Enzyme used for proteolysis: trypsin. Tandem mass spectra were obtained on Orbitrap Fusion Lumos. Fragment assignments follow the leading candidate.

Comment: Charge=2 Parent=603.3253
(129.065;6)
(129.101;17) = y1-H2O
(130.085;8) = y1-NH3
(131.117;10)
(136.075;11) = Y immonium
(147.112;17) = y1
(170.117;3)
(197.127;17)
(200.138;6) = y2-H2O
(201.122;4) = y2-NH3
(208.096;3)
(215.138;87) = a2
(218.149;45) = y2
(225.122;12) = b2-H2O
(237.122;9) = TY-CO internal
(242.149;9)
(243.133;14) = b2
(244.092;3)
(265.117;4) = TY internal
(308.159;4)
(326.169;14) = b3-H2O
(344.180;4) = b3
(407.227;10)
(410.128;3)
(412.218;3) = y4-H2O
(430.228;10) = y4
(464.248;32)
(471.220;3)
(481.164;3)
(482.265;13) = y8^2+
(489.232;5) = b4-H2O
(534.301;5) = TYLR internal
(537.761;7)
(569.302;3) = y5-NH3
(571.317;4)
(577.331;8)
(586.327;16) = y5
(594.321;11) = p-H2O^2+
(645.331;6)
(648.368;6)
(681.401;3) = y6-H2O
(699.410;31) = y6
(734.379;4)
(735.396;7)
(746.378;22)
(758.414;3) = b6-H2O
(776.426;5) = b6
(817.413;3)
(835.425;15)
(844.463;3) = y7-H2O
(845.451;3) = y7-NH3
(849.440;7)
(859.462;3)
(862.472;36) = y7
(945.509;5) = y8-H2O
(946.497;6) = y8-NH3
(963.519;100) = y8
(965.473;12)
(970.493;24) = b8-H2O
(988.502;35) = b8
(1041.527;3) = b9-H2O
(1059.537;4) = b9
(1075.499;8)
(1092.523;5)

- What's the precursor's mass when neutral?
  1204.636 Da, the result of (m/z minus 1.00728) times 2.

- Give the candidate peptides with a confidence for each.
  EITYLRPDAK
How sure: 99%

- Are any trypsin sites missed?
  No.

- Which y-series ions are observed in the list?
  y1, y2, y4, y5, y6, y7 and y8.